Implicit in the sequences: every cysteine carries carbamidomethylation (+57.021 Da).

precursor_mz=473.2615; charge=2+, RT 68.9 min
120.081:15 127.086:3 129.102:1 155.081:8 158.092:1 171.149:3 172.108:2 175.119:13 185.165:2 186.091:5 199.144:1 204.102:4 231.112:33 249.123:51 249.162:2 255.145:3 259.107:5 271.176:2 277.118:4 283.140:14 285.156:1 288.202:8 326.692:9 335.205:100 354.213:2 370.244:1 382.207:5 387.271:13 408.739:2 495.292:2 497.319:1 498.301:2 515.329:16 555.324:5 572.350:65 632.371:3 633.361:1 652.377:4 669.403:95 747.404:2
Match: EFPGQVLR
Estimated probability: 0.99
Mods: none
Chemical formula: C43H68N12O12
Monoisotopic mass: 944.5080 Da
Backbone bonds with an ion: 7 of 7
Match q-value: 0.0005
Fragment assignments:
120.081 15 imm F
127.086 3 int(PG-CO)
129.102 1 ?
155.081 8 int(PG)
158.092 1 y1-NH3
171.149 3 ?
172.108 2 ?
175.119 13 y1
185.165 2 ?
186.091 5 ?
199.144 1 ?
204.102 4 ?
231.112 33 ?
249.123 51 a2
249.162 2 ?
255.145 3 ?
259.107 5 b2-H2O
271.176 2 y2-NH3
277.118 4 b2
283.140 14 int(PGQ)
285.156 1 int(GQV)
288.202 8 y2
326.692 9 y6-NH3^2
335.205 100 y6^2
354.213 2 ?
370.244 1 y3-NH3
382.207 5 int(PGQV)
387.271 13 y3
408.739 2 y7^2
495.292 2 int(PGQVL)
497.319 1 y4-H2O
498.301 2 y4-NH3
515.329 16 y4
555.324 5 y5-NH3
572.350 65 y5
632.371 3 ?
633.361 1 ?
652.377 4 y6-NH3
669.403 95 y6
747.404 2 ?

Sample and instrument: organism=Triticum aestivum. Conditions of this sample: material: leaf. Proteins were proteolysed with trypsin. Acquisition instrument: Orbitrap Fusion.